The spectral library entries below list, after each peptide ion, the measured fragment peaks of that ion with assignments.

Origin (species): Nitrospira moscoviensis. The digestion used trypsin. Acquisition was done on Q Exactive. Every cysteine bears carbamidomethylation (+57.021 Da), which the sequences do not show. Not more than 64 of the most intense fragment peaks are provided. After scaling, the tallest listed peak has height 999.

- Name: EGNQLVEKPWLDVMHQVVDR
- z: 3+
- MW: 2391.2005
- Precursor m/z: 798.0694
m/z (Th)	rel_int	Annotation
175.118	999	y1
185.163	175
187.086	206
201.086	312
201.122	359
214.117	203
216.096	203
225.121	195
229.362	165
240.133	657
242.148	281
251.151	214
256.143	423
258.108	324
283.102	506	b3-H2O
284.139	524
300.129	507	int(GNQ)
321.680	166
330.119	182
368.172	308	int(VMH)
377.201	244	y6(2+)
394.136	330
411.159	396	b4-H2O
429.171	190	b4
430.300	198
466.240	675
488.279	333	y4
497.230	211
512.252	268
524.247	191	b5-H2O
553.997	180
616.340	436	y5
638.289	197
706.322	345
735.341	616
737.330	254
739.388	218
747.871	979	y12(2+)
748.382	417
753.397	735	y6
754.409	305
811.927	233	y13(2+)
824.460	217
834.451	205
873.998	238
876.438	213	y14(2+)
884.437	561	y7
906.544	347
963.608	227
983.481	630
1025.636	514
1098.523	482	y9
1211.624	216	y10
1212.634	239	y10 13C
1309.625	257
1364.696	226
1397.684	271	y11
1398.706	253
1494.740	580	y12
2048.261	215
//
Confidence: secure, 99%

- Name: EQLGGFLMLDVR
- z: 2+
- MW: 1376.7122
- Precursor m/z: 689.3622
m/z (Th)	rel_int	Annotation
101.071	157	imm Q
102.055	187	a1
110.071	283
110.451	130
115.087	136
117.588	139
120.080	844	imm F
129.066	226
129.102	409
130.065	140
130.085	164
136.075	457
145.049	147
147.076	200
153.582	144
173.127	318
175.118	556	y1
176.018	151
209.040	235
223.106	427
227.102	122
228.132	177	int(LGG)
240.097	459	b2-H2O
251.100	234
258.108	461	b2
274.186	999	y2
301.015	140
331.672	144
353.179	164	b3-H2O
363.114	181
381.124	829
383.123	364
450.196	189
502.299	155	y4
633.337	258	y5
739.907	219
746.409	175	y6
893.452	215
979.876	198
1007.514	559	y9
1120.599	170	y10
//
Confidence: secure, 99%

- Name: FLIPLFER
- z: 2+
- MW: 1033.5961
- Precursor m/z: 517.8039
m/z (Th)	rel_int	Annotation
72.081	76
74.061	30
75.254	15
84.045	24	imm E-H2O
84.081	30
86.097	931	imm L/I
91.058	11
96.940	23
101.071	31
101.905	10
102.055	18	imm E
104.053	30
110.071	51
112.087	45	imm R-NH3
115.086	20
116.071	25
120.080	683	imm F
125.784	11
129.102	20
136.075	39
147.112	12
149.854	10
153.582	16
153.727	11
158.092	19	y1-NH3
175.118	241	y1
175.132	16
183.148	143	int(IP-CO)
197.788	11
199.180	18
211.143	153	int(IP)
221.084	13
221.128	37
225.042	27
226.118	11
233.164	999	a2
239.095	37
249.122	22	int(FE-CO)
261.158	663	b2
269.123	19
277.117	45	int(FE)
287.133	23	y2-NH3
304.160	16	y2
329.221	13
331.185	185	y5(2+)
358.211	48	int(PLF)
359.208	13
391.201	13
434.202	80	y3-NH3
451.229	127	y3
487.255	29	int(PLFE)
547.282	13	y4-NH3
564.310	114	y4
643.346	26	y5-H2O
644.337	88	y5-NH3
650.970	13
661.364	988	y5
663.357	17
663.774	12
710.915	14
774.447	171	y6
836.157	18
887.521	23
//
Confidence: secure, 99%

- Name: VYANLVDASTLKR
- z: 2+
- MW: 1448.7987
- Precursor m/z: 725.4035
m/z (Th)	rel_int	Annotation
107.025	166
110.071	204
120.080	159
136.075	872	imm Y
153.578	222
175.118	408	y1
186.087	329	int(AN)
208.140	167
216.121	242
235.143	999	a2
241.064	172
249.166	165
263.138	438	b2
313.375	156
382.405	186
470.348	263
471.912	211
500.021	176
516.284	212
517.353	178
608.701	192
675.409	527	y6
686.537	173
790.428	549	y7
791.444	201
836.140	292
889.505	746	y8
941.711	171
1002.577	257	y9
1170.626	219	y11-NH3
1187.645	445
1322.157	226
//
Confidence: secure, 99%